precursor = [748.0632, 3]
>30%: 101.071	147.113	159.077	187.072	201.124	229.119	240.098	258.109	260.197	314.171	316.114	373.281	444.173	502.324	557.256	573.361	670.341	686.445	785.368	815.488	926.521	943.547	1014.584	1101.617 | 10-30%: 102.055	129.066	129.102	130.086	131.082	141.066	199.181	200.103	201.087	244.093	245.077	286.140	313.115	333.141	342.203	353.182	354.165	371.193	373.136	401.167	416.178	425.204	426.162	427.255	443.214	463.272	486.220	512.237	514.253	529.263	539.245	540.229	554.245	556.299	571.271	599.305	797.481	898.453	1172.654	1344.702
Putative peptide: ADEQILDIGDASAQELAEILK (90%)
Mods: none
Error: +13.4 ppm
Explained intensity: 89%
Cleavages seen: 18 of 20
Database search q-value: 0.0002
Observed mass: 2241.168 Da
Peak assignments:
101.07  imm. Q
102.06  imm. E
129.10  y_1-H2O
130.09  y_1-NH3
147.11  y_1
159.08  a_2
187.07  b_2
200.10  internal AQ
201.09  internal AE
201.12  internal LD-CO
229.12  internal LD
240.10  internal EQ-H2O
244.09  internal GDA
245.08  internal DE
258.11  internal EQ
260.20  y_2
286.14  internal DIG
314.17  internal ELA
316.11  b_3
342.20  internal ILD
353.18  internal EQI-H2O
371.19  internal EQI
373.14  internal DEQ
373.28  y_3
401.17  internal DIGD
416.18  a_4
426.16  b_4-H2O
427.26  internal LAEI
443.21  internal ELAE
444.17  b_4
463.27  y_8-H2O++
486.22  internal DEQI
502.32  y_4
529.26  a_5
539.25  b_5-H2O
540.23  b_5-NH3
557.26  b_5
573.36  y_5
670.34  b_6
686.45  y_6
785.37  b_7
797.48  y_7-H2O
815.49  y_7
898.45  b_8
926.52  y_8-NH3
943.55  y_8
1014.58  y_9
1101.62  y_10
1172.65  y_11
1344.70  y_13

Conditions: Proteolytic enzyme: trypsin. Spectra were acquired by HCD fragmentation.